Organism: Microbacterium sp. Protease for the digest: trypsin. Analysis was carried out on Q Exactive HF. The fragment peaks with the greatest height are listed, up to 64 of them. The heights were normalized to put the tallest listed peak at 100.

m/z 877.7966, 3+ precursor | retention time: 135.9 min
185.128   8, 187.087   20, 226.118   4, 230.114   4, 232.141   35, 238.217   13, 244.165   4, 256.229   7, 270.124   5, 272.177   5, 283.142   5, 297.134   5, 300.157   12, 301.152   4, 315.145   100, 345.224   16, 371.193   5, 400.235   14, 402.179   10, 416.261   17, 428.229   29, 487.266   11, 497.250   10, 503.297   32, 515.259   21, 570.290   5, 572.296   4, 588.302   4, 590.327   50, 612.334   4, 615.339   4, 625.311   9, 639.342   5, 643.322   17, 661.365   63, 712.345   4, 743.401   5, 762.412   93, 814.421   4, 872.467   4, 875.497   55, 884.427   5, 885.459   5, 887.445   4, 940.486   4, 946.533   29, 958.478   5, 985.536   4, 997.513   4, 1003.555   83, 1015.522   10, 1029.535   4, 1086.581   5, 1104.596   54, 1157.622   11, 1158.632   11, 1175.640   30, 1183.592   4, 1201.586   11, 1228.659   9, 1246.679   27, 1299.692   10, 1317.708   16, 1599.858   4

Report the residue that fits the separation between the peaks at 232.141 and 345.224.
The observed gap, 113.083, agrees with the residue mass of leucine or isoleucine (L/I), 113.084.

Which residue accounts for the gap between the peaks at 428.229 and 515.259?
The spacing of 87.030 matches serine (S), whose residue mass is 87.032.

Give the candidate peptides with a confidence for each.
1) GAWLSGASTALGELAAATGALTASSALGR [0.99]

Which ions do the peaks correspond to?
  185.128 internal AL
  230.114 internal ATG
  232.141 y2+
  297.134 b3-H2O+
  300.157 internal LGE
  301.152 internal AATG
  315.145 b3+
  345.224 y3+
  371.193 internal ALGE
  400.235 a4+
  416.261 y4+
  428.229 b4+
  487.266 a5+
  497.250 b5-H2O+
  503.297 y5+
  515.259 b5+
  590.327 y6+
  625.311 b7-H2O+
  643.322 b7+
  661.365 y7+
  712.345 b8-H2O+
  762.412 y8+
  875.497 y9+
  884.427 b10-H2O+
  946.533 y10+
  985.536 y11-H2O+
  997.513 b11-H2O+
  1003.555 y11+
  1015.522 b11+
  1086.581 y12-H2O+
  1104.596 y12+
  1157.622 y13-H2O+
  1158.632 y13-H2O+ isotope
  1175.640 y13+
  1201.586 b13+
  1228.659 y14-H2O+
  1246.679 y14+
  1299.692 y15-H2O+
  1317.708 y15+

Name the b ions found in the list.
b3, b4, b5, b7, b11 and b13.

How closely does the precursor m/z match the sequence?
Referenced to the computed m/z of 877.7961, the error is +0.6 ppm.